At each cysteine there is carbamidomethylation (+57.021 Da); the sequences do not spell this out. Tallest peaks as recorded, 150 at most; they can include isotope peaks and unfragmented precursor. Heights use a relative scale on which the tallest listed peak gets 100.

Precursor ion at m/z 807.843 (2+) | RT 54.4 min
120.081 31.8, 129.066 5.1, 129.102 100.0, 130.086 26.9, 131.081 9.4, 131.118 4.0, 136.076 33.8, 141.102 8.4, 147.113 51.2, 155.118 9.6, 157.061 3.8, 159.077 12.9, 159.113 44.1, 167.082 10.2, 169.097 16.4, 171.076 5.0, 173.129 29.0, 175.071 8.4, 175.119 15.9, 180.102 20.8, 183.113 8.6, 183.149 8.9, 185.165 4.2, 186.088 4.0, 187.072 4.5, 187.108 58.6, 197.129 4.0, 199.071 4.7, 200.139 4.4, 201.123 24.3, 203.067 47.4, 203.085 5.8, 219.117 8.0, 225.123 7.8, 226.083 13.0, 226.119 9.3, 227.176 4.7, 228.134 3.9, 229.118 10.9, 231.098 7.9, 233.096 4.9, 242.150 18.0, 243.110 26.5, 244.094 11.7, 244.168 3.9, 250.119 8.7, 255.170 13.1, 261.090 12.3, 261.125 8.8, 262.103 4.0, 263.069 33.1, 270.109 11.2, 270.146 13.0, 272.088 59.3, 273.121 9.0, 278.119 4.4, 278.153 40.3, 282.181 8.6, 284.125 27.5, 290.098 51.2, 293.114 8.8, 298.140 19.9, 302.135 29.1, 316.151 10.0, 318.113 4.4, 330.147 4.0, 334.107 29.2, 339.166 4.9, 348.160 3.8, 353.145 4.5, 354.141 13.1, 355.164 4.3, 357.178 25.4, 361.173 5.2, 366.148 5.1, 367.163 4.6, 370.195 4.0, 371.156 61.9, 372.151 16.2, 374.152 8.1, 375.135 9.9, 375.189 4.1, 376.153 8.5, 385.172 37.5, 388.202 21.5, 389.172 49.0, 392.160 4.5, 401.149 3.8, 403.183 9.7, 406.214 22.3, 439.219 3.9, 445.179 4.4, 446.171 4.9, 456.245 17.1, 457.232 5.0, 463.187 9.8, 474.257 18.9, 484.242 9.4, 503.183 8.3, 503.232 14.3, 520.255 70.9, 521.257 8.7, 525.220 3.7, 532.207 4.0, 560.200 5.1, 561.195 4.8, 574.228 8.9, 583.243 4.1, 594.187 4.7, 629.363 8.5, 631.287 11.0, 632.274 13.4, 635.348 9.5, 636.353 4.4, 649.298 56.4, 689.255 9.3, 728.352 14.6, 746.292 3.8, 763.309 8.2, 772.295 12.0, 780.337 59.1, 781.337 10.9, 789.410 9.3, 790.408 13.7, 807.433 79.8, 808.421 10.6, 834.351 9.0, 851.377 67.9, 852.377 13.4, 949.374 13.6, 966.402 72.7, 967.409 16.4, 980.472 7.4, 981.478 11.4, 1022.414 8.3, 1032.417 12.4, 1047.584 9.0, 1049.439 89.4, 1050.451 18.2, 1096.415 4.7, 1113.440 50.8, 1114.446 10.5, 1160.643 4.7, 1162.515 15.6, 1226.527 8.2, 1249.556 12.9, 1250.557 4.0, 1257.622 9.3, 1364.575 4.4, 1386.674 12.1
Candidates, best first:
#1 VSDSIM[Oxidation]DAMENQMK - 99%
Molecular formula: C63H107N17O26S3; Theoretical neutral mass: 1613.6735 Da; Intensity explained: 65%; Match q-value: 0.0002; From protein: SPFH domain/Band 7 family protein (TDE_0704, Q73PU2); Position in protein: 170-183; Organism: Treponema denticola; Neutral mass: 1613.671 Da
What each peak is:
129.102  y1-H2O
130.086  y1-NH3
147.113  y1
159.077  DA-CO internal
159.113  a2
169.097  b2-H2O
173.129  SI-CO internal
175.071  SD-CO internal
183.113  SI-H2O internal
187.072  DA internal
187.108  b2
201.123  SI internal
203.067  SD internal
203.085  AM internal
226.083  EN-H2O internal
233.096  ME-CO internal
243.110  NQ internal
244.094  EN internal
261.090  ME internal
261.125  y2-NH3
263.069  M[Oxidation]D internal
272.088  SDS-H2O internal
278.153  y2
284.125  b3-H2O
290.098  SDS internal
298.140  DSI-H2O internal
302.135  b3
316.151  DSI internal
318.113  DAM internal
330.147  SIM[Oxidation]-H2O internal
334.107  M[Oxidation]DA internal
348.160  SIM[Oxidation] internal
354.141  ENQ-H2O internal
361.173  a4
371.156  b4-H2O
372.151  ENQ internal
374.152  NQM internal
375.135  MEN internal
376.153  IM[Oxidation]D internal
388.202  y3-H2O
389.172  b4
403.183  SDSI internal
406.214  y3
446.171  AMEN internal
463.187  DSIM[Oxidation] internal
484.242  b5-H2O
503.232  y4-NH3
520.255  y4
521.257  y4 iso1
632.274  y5-NH3
763.309  y6-NH3
780.337  y6
781.337  y6 iso1
834.351  y7-NH3
851.377  y7
852.377  y7 iso1
949.374  y8-NH3
966.402  b9
967.409  b9 iso1
1049.439  y9-CH4SO
1050.451  y9-CH4SO iso1
1096.415  y9-NH3
1113.440  y9
1114.446  y9 iso1
1226.527  y10
1249.556  y11-CH4SO
1250.557  y11-CH4SO iso1

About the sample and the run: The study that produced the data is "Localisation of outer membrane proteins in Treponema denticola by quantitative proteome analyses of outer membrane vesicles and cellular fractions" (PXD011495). This one is from Treponema denticola ATCC 35405. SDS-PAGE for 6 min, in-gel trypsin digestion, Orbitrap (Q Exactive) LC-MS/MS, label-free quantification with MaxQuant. Proteins were cut into peptides with trypsin. Which instrument? Q Exactive.